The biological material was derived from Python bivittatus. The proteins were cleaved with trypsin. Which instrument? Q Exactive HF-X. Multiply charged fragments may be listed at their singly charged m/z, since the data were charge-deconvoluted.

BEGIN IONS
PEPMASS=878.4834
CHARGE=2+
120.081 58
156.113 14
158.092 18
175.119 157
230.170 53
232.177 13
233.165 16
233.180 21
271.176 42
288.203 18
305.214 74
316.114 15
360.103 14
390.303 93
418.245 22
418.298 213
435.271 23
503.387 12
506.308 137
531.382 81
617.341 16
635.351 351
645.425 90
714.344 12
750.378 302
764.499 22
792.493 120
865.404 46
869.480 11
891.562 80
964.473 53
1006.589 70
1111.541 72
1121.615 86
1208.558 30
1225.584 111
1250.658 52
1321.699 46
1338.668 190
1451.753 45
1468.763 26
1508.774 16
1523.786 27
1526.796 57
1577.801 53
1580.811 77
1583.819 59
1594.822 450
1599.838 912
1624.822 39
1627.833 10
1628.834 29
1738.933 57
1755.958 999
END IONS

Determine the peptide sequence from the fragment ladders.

The precursor m/z of 878.4834 at charge 2+ translates to a neutral mass of 1754.952 Da.

y ions read from the C-terminal end; the starting point is water plus a proton (19.018):
y1 175.119: +156.101 = R
y2 288.203: +113.084 = L/I
y3 435.271: +147.068 = F
y4 506.308: +71.037 = A
y5 635.351: +129.043 = E
y6 750.378: +115.027 = D
y7 865.404: +115.026 = D
y8 964.473: +99.069 = V
y9 1111.541: +147.068 = F
y10 1225.584: +114.043 = N
y11 1338.668: +113.084 = L/I
From the final y ion to the whole peptide (MH+): 417.29 = L/I with the terminal +304.21

b series, reading in from the N-terminus, initial value a proton (1.007):
b1 418.298: +417.291 = L/I with the terminal +304.21
b2 531.382: +113.084 = L/I
b3 645.425: +114.043 = N
b4 792.493: +147.068 = F
b5 891.562: +99.069 = V
b6 1006.589: +115.027 = D
b7 1121.615: +115.026 = D
b8 1250.658: +129.043 = E
b9 1321.699: +71.041 = A
b10 1468.763: +147.064 = F
Taking water and the last b ion from MH+ leaves 269.19 = a gap that could be L/I + R

The peptide that matches is [TMTpro]-LLNFVDDEAFIR, with a calculated mass of 1754.953 Da. Note that the steps do not separate L from I.

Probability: 99%
Matched peaks:
mz,ion
175.12,y1
288.20,y2
435.27,y3
506.31,y4
635.35,y5
750.38,y6
865.40,y7
964.47,y8
1111.54,y9
1225.58,y10
1338.67,y11
418.30,b1
531.38,b2
645.43,b3
792.49,b4
891.56,b5
1006.59,b6
1121.62,b7
1250.66,b8
1321.70,b9
1468.76,b10
158.09,y1-NH3
271.18,y2-NH3
418.25,y3-NH3
617.34,y5-H2O
1208.56,y10-NH3
390.30,a1
503.39,a2
764.50,a4
869.48,parent-H2O²⁺
1755.96,parent
316.11,int. DEA
360.10,int. DDE
120.08,immonium F
305.21,intact tag